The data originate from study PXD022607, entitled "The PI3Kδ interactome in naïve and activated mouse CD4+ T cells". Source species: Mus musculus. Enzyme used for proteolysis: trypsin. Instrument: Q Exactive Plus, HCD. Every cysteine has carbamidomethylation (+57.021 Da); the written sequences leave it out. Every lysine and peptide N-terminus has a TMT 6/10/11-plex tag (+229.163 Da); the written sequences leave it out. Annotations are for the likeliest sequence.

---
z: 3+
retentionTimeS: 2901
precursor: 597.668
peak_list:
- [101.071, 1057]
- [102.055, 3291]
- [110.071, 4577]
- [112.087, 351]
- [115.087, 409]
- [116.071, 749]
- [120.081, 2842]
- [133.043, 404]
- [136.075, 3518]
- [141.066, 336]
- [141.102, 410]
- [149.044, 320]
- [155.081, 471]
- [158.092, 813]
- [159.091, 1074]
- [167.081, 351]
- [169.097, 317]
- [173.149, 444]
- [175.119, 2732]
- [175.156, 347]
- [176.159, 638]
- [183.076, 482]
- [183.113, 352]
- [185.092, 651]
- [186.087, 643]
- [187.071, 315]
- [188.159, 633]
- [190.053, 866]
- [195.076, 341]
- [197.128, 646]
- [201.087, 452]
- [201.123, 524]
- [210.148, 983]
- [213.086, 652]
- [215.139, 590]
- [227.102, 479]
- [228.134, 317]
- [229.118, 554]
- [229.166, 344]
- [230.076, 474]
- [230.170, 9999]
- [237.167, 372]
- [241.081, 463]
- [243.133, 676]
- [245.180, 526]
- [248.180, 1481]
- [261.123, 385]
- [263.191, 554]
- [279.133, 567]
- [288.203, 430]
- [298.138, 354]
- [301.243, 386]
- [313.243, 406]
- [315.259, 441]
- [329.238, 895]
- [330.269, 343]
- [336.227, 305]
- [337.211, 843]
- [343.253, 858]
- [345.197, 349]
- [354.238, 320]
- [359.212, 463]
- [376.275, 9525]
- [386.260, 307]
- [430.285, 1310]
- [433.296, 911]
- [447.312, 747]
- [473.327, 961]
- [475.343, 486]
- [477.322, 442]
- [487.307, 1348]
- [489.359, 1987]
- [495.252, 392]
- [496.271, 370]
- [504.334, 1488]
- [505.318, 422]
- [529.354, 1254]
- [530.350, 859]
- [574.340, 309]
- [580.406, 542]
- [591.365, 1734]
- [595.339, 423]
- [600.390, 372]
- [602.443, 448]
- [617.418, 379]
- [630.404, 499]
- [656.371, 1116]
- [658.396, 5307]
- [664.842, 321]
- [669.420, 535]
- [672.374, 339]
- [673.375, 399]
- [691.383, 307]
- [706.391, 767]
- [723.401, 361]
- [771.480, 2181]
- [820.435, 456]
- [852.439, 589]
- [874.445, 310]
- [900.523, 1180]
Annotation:
230.170,intact tag
376.275,y1
658.396,b4
102.055,Imm-E
771.480,b5
591.365,y3
504.334,y2
487.307,y2-NH3
430.285,b2
529.354,b3
900.523,b6
101.071,Imm-Q
343.253,b1
706.391,y4
630.404,a4
820.435,y5
315.259,a1
874.445,y6-NH3
574.340,y3-NH3
Match: LSVELEANDSQK [99%]
Mods: only the fixed ones
Elemental formula: C71[13C]8H133N17[15N]2O27
Explained intensity: 44%
Cleavages seen: 11 of 11
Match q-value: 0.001
Neutral mass: 1789.982 Da